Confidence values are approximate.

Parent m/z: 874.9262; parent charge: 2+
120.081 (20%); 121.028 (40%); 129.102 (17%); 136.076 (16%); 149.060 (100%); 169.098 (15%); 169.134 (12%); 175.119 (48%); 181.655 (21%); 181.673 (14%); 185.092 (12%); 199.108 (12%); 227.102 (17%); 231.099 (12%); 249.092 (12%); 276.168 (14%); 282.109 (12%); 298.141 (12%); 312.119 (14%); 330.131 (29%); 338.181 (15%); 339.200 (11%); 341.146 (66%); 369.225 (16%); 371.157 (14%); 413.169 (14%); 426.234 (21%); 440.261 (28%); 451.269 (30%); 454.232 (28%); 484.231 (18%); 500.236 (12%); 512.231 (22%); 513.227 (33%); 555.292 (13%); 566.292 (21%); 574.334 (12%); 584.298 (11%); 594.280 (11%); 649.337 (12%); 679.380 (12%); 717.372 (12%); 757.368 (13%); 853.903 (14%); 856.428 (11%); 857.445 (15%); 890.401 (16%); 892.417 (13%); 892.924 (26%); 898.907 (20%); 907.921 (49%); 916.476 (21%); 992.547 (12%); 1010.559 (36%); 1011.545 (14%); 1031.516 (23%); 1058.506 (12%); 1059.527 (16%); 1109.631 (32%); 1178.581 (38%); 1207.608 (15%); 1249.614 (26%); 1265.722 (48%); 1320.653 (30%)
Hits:
- EEAVAAFDNLDTALNR - very high, 99%
Formula: C74H117N21O28 | Explained intensity: 21% | Cleavages seen: 8 of 15 | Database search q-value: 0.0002 | Protein match: Uncharacterized protein Rv1702cMb1728c (Rv1702c, P9WLT3) | Taxon: Mycobacterium tuberculosis | Precursor neutral mass: 1747.838 Da | Residues whose order the peaks leave open: E1-A3, N9-D11, T12-N15
Explained peaks: 120.081 (imm. F), 175.119 (y1), 231.099 (a2), 312.119 (b3-18), 330.131 (b3), 500.236 (b5), 574.334 (y5), 916.476 (y8), 1031.516 (y9), 1178.581 (y10), 1249.614 (y11), 1320.653 (y12)

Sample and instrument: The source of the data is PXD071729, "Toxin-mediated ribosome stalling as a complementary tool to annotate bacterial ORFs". Sample organism: Mycobacterium tuberculosis H37Rv. Proteins were cut into peptides with trypsin. MS/MS acquired on Orbitrap Eclipse.